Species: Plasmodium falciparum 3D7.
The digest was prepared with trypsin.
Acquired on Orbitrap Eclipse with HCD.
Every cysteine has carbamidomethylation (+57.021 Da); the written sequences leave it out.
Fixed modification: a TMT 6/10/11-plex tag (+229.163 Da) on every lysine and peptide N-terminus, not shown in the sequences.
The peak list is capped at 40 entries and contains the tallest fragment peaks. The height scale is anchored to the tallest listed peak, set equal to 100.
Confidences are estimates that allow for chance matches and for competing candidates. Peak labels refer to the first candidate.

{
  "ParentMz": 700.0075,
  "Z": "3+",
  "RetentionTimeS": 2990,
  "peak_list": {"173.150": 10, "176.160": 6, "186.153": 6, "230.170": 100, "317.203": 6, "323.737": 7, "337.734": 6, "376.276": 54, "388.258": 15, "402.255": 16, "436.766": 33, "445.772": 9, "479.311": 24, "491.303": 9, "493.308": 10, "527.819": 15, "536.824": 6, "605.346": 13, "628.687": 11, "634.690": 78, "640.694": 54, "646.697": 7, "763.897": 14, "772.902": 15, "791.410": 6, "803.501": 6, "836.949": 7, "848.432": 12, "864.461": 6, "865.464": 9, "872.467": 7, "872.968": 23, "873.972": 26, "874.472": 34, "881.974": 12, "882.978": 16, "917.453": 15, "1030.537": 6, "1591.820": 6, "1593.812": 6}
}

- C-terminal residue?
  Lysine (K)

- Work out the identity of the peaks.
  {"376.276": "y1 +K", "491.303": "y2 +D", "605.346": "y3 +N", "791.410": "y5 +GE", "848.432": "y6 +G", "317.203": "b1 +S", "337.734": "b2(2+) +K", "803.501": "b3 +E", "402.255": "b3(2+)", "917.453": "y7-98", "1030.537": "y8-98", "436.766": "b4-98(2+)", "493.308": "b5-98(2+)", "230.170": "intact tag"}

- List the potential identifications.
  - SKES(ph)LS(ph)GGENDK (prob. 99%)

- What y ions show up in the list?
  y1, y2, y3, y5 and y6.

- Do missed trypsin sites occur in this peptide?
  1: after K2.

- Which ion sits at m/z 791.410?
  m/z 791.410 is identified as y5, representing the last 5 residues (GENDK), charge 1+.

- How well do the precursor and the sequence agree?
  Referenced to the computed m/z of 700.0073, the error is +0.3 ppm.